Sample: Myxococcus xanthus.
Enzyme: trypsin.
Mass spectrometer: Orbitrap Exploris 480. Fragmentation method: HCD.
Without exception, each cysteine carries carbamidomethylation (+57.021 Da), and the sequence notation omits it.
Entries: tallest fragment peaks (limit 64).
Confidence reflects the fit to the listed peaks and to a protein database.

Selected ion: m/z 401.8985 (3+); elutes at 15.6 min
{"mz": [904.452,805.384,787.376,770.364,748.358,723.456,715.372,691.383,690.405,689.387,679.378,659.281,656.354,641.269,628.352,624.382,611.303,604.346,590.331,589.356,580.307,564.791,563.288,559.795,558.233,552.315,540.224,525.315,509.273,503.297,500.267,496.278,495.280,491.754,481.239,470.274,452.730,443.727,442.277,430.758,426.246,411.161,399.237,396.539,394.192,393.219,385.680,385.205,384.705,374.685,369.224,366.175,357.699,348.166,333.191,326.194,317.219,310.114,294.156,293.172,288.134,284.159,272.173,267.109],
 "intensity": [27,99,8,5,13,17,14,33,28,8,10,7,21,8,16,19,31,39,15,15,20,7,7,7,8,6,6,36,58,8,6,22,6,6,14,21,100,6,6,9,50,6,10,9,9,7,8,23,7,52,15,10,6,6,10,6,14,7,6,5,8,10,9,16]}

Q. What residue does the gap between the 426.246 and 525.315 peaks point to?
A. The spacing of 99.069 matches valine (V), whose residue mass is 99.068.

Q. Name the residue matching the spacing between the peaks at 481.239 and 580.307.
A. The interval measures 99.068 and matches valine (V), residue mass 99.068.

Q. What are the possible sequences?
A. TLEHVVVGPPR
Certainty: 99%

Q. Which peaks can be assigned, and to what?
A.
- y2, 272.17
- y3, 369.22
- y4, 426.25
- y8++, 430.76
- b4, 481.24
- y9++, 495.28
- y5, 525.32
- a5, 552.32
- b5, 580.31
- y6, 624.38
- b6, 679.38
- y7, 723.46
Another precursor seems to contribute: STLVGHDTFTK, 3+, precursor 402.54. Ions: y4 496.28, y5 611.30, y6 748.36, y7 805.38, y8 904.45